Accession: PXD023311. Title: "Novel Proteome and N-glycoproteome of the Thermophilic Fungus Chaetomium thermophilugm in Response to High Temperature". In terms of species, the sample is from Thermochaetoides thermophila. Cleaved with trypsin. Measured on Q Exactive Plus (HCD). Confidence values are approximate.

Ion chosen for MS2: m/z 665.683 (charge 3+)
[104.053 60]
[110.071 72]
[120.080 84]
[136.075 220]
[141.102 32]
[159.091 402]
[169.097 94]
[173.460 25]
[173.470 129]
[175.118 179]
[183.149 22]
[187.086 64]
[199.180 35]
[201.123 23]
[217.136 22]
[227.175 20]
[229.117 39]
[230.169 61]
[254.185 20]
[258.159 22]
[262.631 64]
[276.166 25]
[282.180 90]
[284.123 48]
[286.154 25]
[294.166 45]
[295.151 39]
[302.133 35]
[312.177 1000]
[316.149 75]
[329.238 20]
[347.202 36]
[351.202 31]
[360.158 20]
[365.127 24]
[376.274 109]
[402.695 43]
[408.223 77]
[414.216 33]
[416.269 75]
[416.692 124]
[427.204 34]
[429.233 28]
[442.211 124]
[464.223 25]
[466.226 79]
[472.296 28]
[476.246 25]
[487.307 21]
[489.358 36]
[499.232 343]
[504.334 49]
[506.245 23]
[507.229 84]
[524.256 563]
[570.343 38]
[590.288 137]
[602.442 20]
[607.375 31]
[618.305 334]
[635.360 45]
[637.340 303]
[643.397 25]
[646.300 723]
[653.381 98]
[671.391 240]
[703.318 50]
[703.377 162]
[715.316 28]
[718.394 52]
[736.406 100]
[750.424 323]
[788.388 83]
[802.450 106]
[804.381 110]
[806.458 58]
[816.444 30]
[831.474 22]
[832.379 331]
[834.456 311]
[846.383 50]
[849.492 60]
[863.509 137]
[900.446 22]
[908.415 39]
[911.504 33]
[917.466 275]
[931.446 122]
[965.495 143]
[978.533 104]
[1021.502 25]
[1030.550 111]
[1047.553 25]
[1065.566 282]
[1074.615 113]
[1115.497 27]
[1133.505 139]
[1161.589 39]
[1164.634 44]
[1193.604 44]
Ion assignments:
m/z 175.118: y1
m/z 276.166: y2
m/z 347.202: y3
m/z 476.246: y4
m/z 590.288: y5
m/z 703.377: y6
m/z 917.466: y8
m/z 1030.550: y9
m/z 1161.589: y10
m/z 329.238: b1
m/z 416.269: b2
m/z 570.343: b4
m/z 671.391: b5
m/z 834.456: b6
m/z 965.495: b7
m/z 1193.604: b9
m/z 258.159: y2-18
m/z 900.446: y8-17
m/z 653.381: b5-18
m/z 816.444: b6-18
m/z 643.397: a5
m/z 806.458: a6
m/z 284.123: internal-EAT-18
m/z 302.133: internal-EAT
m/z 360.158: internal-MID
m/z 104.053: imm. M
m/z 136.075: imm. Y
m/z 230.169: whole tag
Call: [+229.1629]-VSPGTYMIDVLNEATR
Certainty: 99%
Elemental formula: C84[13C]4H144N21[15N]O28S
Monoisotopic mass: 1994.0346 Da
Share of listed intensity explained: 24%
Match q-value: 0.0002
Source protein: TUG ubiquitin-like domain-containing protein (CTHT_0054180, G0SBN2)
Precursor neutral mass: 1994.027 Da
Residues the ladder does not order: P3-G4